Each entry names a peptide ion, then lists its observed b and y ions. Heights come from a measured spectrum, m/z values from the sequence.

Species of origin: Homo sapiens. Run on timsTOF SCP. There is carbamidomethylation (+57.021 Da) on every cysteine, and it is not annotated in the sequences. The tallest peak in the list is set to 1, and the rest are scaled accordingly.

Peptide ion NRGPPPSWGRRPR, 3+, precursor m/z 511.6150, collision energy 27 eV
261.6428,0.500[b5 2+]  271.1513,0.432[b2]  272.1717,0.561[y2]  328.1728,0.485[b3]  425.2256,0.068[b4]  506.2834,1.000[y8 2+]  554.8098,0.318[y9 2+]  603.3362,0.644[y10 2+]  631.8469,0.614[y11 2+]  679.8631,0.091[b12 2+]
706.3631,0.614[b7]  914.5067,0.205[y7]  1105.5649,0.318[b10]

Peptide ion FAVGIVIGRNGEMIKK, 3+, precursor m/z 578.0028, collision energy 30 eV
219.1128,0.417[b2]  275.2078,0.702[y2]  318.1812,0.607[b3]  375.2027,0.298[b4]  388.2918,0.447[y3]  410.2233,0.280[y7 2+]  488.2867,0.202[b5]  516.7845,0.369[y9 2+]  519.3323,0.631[y4]  573.3266,0.607[y10 2+]
587.3552,0.244[b6]  622.8608,0.435[y11 2+]  672.8583,0.054[b13 2+]  679.4028,0.292[y12 2+]  707.9136,0.875[y13 2+]  729.4003,0.185[b14 2+]  757.4478,1.000[y14 2+]  757.4607,0.744[b8]  792.9664,0.643[y15 2+]  793.4478,0.560[b15 2+]
819.4393,0.054[y7]  1032.5619,0.226[y9]  1145.6460,0.322[y10]

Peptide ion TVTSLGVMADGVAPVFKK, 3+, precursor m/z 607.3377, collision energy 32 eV
275.2078,0.591[y2]  309.7023,1.000[y5 2+]  345.2209,0.327[y6 2+]  422.2762,0.236[y3]  480.7793,0.427[y9 2+]  502.2871,0.391[b5]  516.2979,0.754[y10 2+]  559.3086,0.545[b6]  581.8181,0.609[y11 2+]  618.3973,0.909[y5]
631.3523,0.536[y12 2+]  658.3770,0.409[b7]  659.8630,0.182[y13 2+]  689.4344,0.627[y6]  716.4050,0.609[y14 2+]  759.9211,0.491[y15 2+]  788.5029,0.563[y7]  810.4449,0.909[y16 2+]  845.5244,0.218[y8]  960.5513,0.427[y9]
1162.6289,0.282[y11]

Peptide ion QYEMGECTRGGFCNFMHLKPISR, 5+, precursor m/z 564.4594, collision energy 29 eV
236.6475,0.713[y4 2+]  292.1292,0.565[b2]  300.6950,0.418[y5 2+]  375.2350,0.639[y3]  421.1718,0.615[b3]  425.7665,0.713[y7 2+]  472.2878,1.000[y4]  491.2867,0.410[y8 2+]  564.8210,0.926[y9 2+]  600.3828,0.762[y5]
609.2337,0.582[b5]  621.8424,0.467[y10 2+]  708.7872,0.590[b12 2+]  713.4669,0.754[y6]  850.5258,0.213[y7]  981.5662,0.451[y8]  1041.0032,0.361[y17 2+]  1242.6776,0.541[y10]

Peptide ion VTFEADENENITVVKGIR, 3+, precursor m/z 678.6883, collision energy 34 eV
345.2245,0.119[y3]  348.1918,0.893[b3]  473.3195,0.726[y4]  500.3191,0.476[y9 2+]  548.2715,0.488[b5]  572.3879,0.679[y5]  621.8619,0.583[y11 2+]  671.4563,0.428[y6]  686.3832,0.786[y12 2+]  743.8966,0.524[y13 2+]
772.5040,0.333[y7]  779.4152,0.714[y14 2+]  792.3410,0.107[b7]  843.9365,1.000[y15 2+]  845.4202,0.357[b15 2+]  885.5880,0.631[y8]

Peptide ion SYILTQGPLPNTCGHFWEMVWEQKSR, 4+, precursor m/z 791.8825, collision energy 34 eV
251.1026,1.000[b2]  364.1867,0.854[b3]  390.2459,0.456[y3]  417.2169,0.310[y6 2+]  466.7511,0.579[y7 2+]  477.2708,0.316[b4]  518.3045,0.275[y4]  578.3184,0.479[b5]  596.7926,0.438[y9 2+]  647.3471,0.140[y5]
706.3770,0.076[b6]  763.3665,0.368[y11 2+]  763.3985,0.316[b7]  820.3985,0.485[b15 2+]  833.4265,0.246[y6]  990.9458,0.304[y15 2+]  1047.9673,0.257[y16 2+]  1063.5353,0.216[y8]  1096.4937,0.222[y17 2+]  1378.6572,0.287[y10]

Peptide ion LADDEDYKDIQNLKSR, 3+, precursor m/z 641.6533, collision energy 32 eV
300.1554,0.364[b3]  390.2459,0.487[y3]  415.1823,0.344[b4]  487.2749,0.208[y8 2+]  503.3300,0.344[y4]  544.2249,0.234[b5]  617.3729,0.383[y5]  632.8541,0.500[y10 2+]  659.2519,0.351[b6]  690.3675,0.844[y11 2+]
745.4315,0.058[y6]  754.8888,0.409[y12 2+]  812.4023,0.383[y13 2+]  858.5156,0.136[y7]  869.9158,1.000[y14 2+]  973.5425,0.338[y8]  1065.4371,0.234[b9]  1101.6375,0.299[y9]

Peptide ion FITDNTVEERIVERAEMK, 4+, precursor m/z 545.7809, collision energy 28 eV
278.1533,0.396[y2]  477.2344,0.226[b4]  488.2682,0.104[y8 2+]  566.3188,0.576[y9 2+]  630.8401,0.896[y10 2+]  634.3341,0.406[y5]  695.3614,0.613[y11 2+]  744.8956,0.585[y12 2+]  763.3767,0.425[y6]  795.4194,1.000[y13 2+]
852.4409,0.528[y14 2+]  862.4451,0.434[y7]  909.9543,0.453[y15 2+]  960.4782,0.528[y16 2+]